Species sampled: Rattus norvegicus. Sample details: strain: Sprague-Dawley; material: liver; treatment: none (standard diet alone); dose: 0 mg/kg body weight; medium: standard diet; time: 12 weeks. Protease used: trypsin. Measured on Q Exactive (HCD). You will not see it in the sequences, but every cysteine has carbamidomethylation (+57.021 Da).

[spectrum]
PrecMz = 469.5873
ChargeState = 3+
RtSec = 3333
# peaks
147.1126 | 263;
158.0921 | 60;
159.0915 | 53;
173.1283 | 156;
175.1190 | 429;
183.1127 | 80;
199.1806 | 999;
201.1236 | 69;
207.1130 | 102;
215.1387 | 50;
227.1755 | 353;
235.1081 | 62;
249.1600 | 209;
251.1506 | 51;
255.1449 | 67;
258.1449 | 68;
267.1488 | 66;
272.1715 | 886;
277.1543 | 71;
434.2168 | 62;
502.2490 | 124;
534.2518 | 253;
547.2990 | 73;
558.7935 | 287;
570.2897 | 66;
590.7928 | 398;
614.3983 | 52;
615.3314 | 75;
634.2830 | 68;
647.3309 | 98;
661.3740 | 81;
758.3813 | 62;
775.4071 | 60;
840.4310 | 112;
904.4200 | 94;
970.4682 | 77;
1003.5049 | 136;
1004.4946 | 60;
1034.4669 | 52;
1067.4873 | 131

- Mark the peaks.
  y1+ +K: 147.11
y5+: 634.28
y7+ +NR: 904.42
y8+ +Y: 1067.49
y8++: 534.25
y9++ +I: 590.79
y10++ +L: 647.33
b2+ +LL: 227.18
y2-H2O+: 258.14
y5-CH4SO+: 570.29
y7-CH4SO+: 840.43
y8-CH4SO++: 502.25
y9-CH4SO++: 558.79
y10-CH4SO++: 615.33
a2+: 199.18
IY-CO internal: 249.16
IY internal: 277.15
IYNR internal: 547.30

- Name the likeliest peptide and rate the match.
  LLIYNRPNM(+15.99)EK
Confidence: 99%

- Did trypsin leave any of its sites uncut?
  No, none.